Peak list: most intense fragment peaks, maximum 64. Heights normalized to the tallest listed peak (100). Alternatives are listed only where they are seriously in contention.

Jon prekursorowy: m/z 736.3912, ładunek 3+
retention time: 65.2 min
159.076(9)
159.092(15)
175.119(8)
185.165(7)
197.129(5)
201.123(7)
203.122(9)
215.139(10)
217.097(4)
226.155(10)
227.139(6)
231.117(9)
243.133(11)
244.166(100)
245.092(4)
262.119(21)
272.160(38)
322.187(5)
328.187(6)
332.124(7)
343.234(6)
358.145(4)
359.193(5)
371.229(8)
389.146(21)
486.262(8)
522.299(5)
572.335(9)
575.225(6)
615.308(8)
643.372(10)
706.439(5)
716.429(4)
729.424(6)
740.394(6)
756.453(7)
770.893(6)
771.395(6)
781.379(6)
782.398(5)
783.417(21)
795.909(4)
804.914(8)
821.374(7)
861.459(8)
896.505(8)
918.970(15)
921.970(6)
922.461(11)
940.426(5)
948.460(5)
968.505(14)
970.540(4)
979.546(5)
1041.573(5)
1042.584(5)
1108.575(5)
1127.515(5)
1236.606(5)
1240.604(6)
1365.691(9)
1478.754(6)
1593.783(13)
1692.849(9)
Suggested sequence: TGIVDIENGTVEHLTGIVDPK (99%)
Formula: C96H159N25O34
Theoretical neutral mass: 2206.1481 Da
Matched intensity: 45%
Backbone bonds with an ion: 9 of 20
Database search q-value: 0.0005
Observed mass: 2206.152 Da
Peak assignments: 159.076 [b2], 197.129 [internal LT-H2O], 201.123 [internal TV], 215.139 [internal LT], 226.155 [y2-H2O], 227.139 [y2-NH3], 243.133 [internal IE], 244.166 [y2], 272.160 [b3], 328.187 [internal IVD], 343.234 [a4], 359.193 [y3], 371.229 [b4], 740.394 [y14++], 795.909 [y15-H2O++], 804.914 [y15++], 861.459 [y16++], 918.970 [y17++], 968.505 [y18++], 1478.754 [b14]

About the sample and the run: Sample from Psylliodes chrysocephalus. Conditions of this sample: material: whole body, adult females (pool of 4). The enzyme used for digestion was trypsin. Instrument: Q Exactive, HCD.